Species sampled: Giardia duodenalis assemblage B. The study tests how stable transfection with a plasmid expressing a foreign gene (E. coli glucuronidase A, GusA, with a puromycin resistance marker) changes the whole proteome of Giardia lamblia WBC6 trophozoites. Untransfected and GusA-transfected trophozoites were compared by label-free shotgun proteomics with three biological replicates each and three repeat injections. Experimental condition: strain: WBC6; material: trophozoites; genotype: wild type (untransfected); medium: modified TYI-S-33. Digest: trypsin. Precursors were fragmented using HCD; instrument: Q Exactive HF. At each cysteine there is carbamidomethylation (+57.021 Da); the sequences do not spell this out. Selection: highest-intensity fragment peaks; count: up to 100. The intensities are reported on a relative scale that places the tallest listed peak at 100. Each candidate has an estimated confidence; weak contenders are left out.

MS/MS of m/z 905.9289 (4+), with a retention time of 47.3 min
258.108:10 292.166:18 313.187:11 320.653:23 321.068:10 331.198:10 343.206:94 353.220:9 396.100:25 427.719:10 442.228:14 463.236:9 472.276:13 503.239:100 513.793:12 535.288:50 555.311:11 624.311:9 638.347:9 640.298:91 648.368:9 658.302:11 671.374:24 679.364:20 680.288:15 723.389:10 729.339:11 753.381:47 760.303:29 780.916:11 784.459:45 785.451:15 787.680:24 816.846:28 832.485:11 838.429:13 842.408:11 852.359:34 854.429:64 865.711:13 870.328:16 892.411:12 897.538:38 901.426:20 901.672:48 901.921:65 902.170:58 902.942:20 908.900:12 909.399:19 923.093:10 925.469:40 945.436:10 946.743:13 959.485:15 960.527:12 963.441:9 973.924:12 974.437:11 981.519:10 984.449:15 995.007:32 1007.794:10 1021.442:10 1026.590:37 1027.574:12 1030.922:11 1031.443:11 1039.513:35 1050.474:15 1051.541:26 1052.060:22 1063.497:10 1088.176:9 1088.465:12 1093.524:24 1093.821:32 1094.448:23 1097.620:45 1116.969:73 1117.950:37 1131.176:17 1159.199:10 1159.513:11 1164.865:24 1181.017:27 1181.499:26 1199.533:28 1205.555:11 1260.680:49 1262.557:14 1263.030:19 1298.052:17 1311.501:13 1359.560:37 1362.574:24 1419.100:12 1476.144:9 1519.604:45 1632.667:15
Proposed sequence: KTIEQAIIEAYKGDDELALCCCNATLHCPAR [tentative, 50%] or KTIEQALIEAYKGDDELALCCCNATLHCPAR [tentative, 50%]
These differ only by I and L, which have the same mass.
Peak identities (best match): 343.206 y3, 503.239 y4, 640.298 y5, 320.653 y5^2, 753.381 y6, 854.429 y7, 427.719 y7^2, 925.469 y8, 463.236 y8^2, 1039.513 y9, 1199.533 y10, 1359.560 y11, 680.288 y11^2, 1519.604 y12, 760.303 y12^2, 1632.667 y13, 816.846 y13^2, 852.359 y14^2, 908.900 y15^2, 1030.922 y17^2, 1088.465 y18^2, 1116.969 y19^2, 1181.017 y20^2, 787.680 y20^3, 1262.557 y21^2, 1298.052 y22^2, 865.711 y22^3, 1362.574 y23^2, 1419.100 y24^2, 1007.794 y26^3, 1050.474 y27^3, 1131.176 y29^3, 1164.865 y30^3, 472.276 b4, 671.374 b6, 784.459 b7, 897.538 b8, 1026.590 b9, 513.793 b9^2, 1097.620 b10, 1260.680 b11, 723.389 b13^2, 780.916 b14^2, 838.429 b15^2, 902.942 b16^2, 959.485 b17^2, 995.007 b18^2, 1051.541 b19^2, 923.093 b24^3, 1093.524 b28^3, 901.426 prec-H2O^4, 901.672 prec-NH3^4, 258.108 int EQ, 292.166 int YK, 313.187 int QAI, 321.068 int CC, 442.228 int IEQA, 901.921 prec-NH3^4 iso1, 902.170 prec-NH3^4 iso2, 909.399 y15^2 iso1